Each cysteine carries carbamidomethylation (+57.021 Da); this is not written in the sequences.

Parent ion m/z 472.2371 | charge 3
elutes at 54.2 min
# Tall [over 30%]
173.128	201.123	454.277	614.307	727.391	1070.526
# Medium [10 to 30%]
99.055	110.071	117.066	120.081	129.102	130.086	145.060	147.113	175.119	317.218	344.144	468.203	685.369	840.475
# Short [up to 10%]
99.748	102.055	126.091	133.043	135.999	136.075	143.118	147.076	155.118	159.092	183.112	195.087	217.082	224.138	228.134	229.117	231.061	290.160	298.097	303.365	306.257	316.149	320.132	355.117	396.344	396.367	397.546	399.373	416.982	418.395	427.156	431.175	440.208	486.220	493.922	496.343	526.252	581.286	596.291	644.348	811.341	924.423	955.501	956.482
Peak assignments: 147.113 (y1+ +K), 317.218 (y3+ +GL), 454.277 (y4+ +H), 614.307 (y5+ +C), 727.391 (y6+ +I), 840.475 (y7+ +L), 955.501 (y8+ +D), 1070.526 (y9+ +D), 145.060 (b2+ +GS), 129.102 (y1-H2O+), 130.086 (y1-NH3+), 117.066 (a2+), 173.128 (internal SL-CO), 183.112 (internal SL-H2O), 195.087 (internal HG), 201.123 (internal SL), 229.117 (internal LD), 231.061 (internal DD), 298.097 (internal CH), 316.149 (internal SLD), 344.144 (internal LDD), 355.117 (internal CHG), 431.175 (internal SLDD), 468.203 (internal ICHG), 110.071 (Imm-H), 133.043 (Imm-C(cam))
Proposed sequence: GSSLDDLICHGLK, probability 99%
Modifications: only the fixed ones | Theoretical neutral mass: 1413.6922 Da | Error: -1.9 ppm | Share of listed intensity explained: 73% | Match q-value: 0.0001 | Species: Schistosoma mansoni | Neutral mass: 1413.689 Da

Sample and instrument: The biological source of the sample is Schistosoma mansoni. Reanalysis of shotgun proteomics data from dissected esophageal fragments of adult Schistosoma mansoni worms, aimed at characterising esophageal gland proteins (such as MEG proteins) as potential vaccine antigens. The original design compared esophageal fragments with the posterior male body as a reference proteome. Protein digestion was performed with trypsin. The experiment used Q Exactive HF as its mass spectrometer.